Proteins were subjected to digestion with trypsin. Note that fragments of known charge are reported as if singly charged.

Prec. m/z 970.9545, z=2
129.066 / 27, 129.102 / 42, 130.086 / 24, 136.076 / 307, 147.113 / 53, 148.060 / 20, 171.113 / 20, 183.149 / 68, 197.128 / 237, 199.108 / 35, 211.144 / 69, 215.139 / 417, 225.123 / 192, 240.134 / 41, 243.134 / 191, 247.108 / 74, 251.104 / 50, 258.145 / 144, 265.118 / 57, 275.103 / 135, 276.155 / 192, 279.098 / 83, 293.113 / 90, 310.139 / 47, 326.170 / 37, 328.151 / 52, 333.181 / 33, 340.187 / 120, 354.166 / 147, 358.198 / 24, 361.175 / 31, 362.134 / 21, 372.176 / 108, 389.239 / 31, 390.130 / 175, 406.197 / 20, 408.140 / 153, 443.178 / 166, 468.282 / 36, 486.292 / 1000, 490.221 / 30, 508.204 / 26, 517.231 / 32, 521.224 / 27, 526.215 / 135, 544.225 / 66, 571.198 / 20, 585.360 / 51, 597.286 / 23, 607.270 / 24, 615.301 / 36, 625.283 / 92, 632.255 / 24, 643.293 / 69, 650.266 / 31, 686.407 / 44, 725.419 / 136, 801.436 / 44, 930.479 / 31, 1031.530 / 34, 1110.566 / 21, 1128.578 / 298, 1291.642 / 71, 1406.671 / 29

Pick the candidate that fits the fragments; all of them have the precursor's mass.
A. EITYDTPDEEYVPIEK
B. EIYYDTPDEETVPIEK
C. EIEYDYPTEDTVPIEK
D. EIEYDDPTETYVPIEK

Answer: C (EIEYDYPTEDTVPIEK). Matched b and y ions by option: 6 for A, 8 for B, 15 for C and 10 for D.

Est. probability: 99%
Matched peaks: 129.102: y1-H2O+; 130.086: y1-NH3+; 136.076: Y immonium; 147.113: y1+; 171.113: internal PT-CO; 183.149: internal PI-CO; 197.128: internal VP; 199.108: internal PT; 211.144: internal PI; 215.139: a2+; 225.123: b2-H2O+; 243.134: b2+; 251.104: internal YD-CO; 258.145: y2-H2O+; 265.118: internal EY-CO; 275.103: internal EY-H2O; 276.155: y2+; 279.098: internal YD; 293.113: internal EY; 310.139: internal PTE-H2O; 328.151: internal PTE; 340.187: internal PIE; 354.166: b3-H2O+; 372.176: b3+; 389.239: y3+; 390.130: internal EYD-H2O; 406.197: internal IEY; 408.140: internal EYD; 443.178: internal PTED; 468.282: y4-H2O+; 486.292: y4+; 517.231: b4-H2O+; 521.224: internal IEYD; 544.225: internal PTEDT; 585.360: y5+; 632.255: b5-H2O+; 643.293: internal PTEDTV; 650.266: b5+; 686.407: y6+; 801.436: y7+; 930.479: y8+; 1031.530: y9+; 1110.566: y10-H2O+; 1128.578: y10+; 1291.642: y11+; 1406.671: y12+